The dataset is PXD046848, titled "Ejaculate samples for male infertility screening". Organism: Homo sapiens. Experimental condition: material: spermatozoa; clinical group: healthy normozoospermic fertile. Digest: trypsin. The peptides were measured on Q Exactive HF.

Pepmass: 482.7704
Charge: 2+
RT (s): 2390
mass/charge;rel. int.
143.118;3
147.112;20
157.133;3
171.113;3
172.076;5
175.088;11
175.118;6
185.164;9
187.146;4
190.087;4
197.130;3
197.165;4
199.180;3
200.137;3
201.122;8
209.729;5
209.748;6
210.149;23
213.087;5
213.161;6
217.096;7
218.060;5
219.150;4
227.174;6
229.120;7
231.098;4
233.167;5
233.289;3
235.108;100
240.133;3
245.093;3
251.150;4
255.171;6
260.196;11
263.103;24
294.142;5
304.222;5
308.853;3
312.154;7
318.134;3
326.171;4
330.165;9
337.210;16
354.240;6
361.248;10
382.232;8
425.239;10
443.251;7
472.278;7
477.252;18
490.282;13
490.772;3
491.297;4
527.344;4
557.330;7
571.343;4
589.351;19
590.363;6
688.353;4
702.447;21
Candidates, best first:
1) DFLVETIK (secure, 99%)
Mods: none
Calculated mass: 963.5277 Da
Error: -1.5 ppm
Precursor neutral mass: 963.526 Da
Residues whose order the peaks leave open: D1-F2
Fragment ions: 147.11 = y_1 | 260.20 = y_2 | 361.25 = y_3 | 490.28 = y_4 | 589.35 = y_5 | 702.45 = y_6 | 263.10 = b_2 | 472.28 = y_4-H2O | 571.34 = y_5-H2O | 245.09 = b_2-H2O | 235.11 = a_2 | 185.16 = LV-CO internal | 201.12 = VE-CO internal | 213.09 = ET-H2O internal | 213.16 = LV internal | 229.12 = VE internal | 231.10 = ET internal | 312.15 = VET-H2O internal | 330.17 = VET internal | 443.25 = LVET internal